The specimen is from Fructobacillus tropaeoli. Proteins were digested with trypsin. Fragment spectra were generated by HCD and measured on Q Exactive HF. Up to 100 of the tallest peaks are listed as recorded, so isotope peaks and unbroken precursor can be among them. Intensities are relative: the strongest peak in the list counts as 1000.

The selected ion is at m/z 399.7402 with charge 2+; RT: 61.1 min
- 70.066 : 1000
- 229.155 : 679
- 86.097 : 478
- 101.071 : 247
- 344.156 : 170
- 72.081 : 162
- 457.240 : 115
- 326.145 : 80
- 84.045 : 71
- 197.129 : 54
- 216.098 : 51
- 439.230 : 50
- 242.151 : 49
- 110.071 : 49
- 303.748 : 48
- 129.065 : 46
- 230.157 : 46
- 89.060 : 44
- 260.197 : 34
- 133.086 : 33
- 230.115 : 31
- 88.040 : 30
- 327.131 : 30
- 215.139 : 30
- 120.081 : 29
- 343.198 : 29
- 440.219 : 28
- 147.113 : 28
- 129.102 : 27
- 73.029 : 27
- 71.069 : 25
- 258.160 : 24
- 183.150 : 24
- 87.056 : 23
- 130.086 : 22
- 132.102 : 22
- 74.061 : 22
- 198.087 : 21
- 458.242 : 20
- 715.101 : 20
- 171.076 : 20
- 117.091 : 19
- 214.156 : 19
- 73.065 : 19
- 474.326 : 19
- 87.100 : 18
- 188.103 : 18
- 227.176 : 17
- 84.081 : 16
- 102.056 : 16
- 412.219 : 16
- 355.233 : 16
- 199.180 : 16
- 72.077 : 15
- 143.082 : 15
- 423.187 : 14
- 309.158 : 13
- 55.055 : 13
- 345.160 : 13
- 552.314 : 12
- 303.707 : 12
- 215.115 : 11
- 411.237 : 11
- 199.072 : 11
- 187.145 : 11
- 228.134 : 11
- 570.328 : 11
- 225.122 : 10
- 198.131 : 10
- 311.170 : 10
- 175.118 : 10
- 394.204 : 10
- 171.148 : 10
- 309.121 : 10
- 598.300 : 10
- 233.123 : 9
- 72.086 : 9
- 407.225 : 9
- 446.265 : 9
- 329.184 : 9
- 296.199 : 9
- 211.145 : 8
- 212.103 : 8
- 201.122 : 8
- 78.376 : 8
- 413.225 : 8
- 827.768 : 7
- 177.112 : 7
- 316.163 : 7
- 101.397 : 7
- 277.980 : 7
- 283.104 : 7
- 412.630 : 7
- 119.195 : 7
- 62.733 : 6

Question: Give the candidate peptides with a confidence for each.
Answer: NTQLLPL (fairly high, 95%)

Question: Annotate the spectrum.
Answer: 70.07 (immonium P), 71.07 (immonium P isotope), 74.06 (immonium T), 84.05 (immonium Q-NH3), 86.10 (immonium L/I), 87.06 (a1), 87.10 (immonium L/I isotope), 101.07 (immonium Q), 132.10 (y1), 188.10 (a2), 198.09 (b2-H2O), 199.07 (b2-NH3), 199.18 (internal-LL-CO), 211.15 (y2-H2O), 212.10 (internal-TQ-H2O), 214.16 (internal-QL-CO), 216.10 (b2), 227.18 (internal-LL), 229.16 (y2), 230.12 (internal-TQ), 230.16 (y2 isotope), 242.15 (internal-QL), 316.16 (a3), 326.15 (b3-H2O), 327.13 (b3-NH3), 343.20 (internal-TQL), 344.16 (b3), 345.16 (b3 isotope), 355.23 (internal-QLL), 439.23 (b4-H2O), 440.22 (b4-NH3), 457.24 (b4), 458.24 (b4 isotope), 552.31 (b5-H2O), 570.33 (b5)

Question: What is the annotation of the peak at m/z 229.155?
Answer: For m/z 229.155, the assignment is y2: the last 2 residues (PL), charge 1+.

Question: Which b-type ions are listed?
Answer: b2, b3, b4 and b5.

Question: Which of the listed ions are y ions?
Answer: y1 and y2.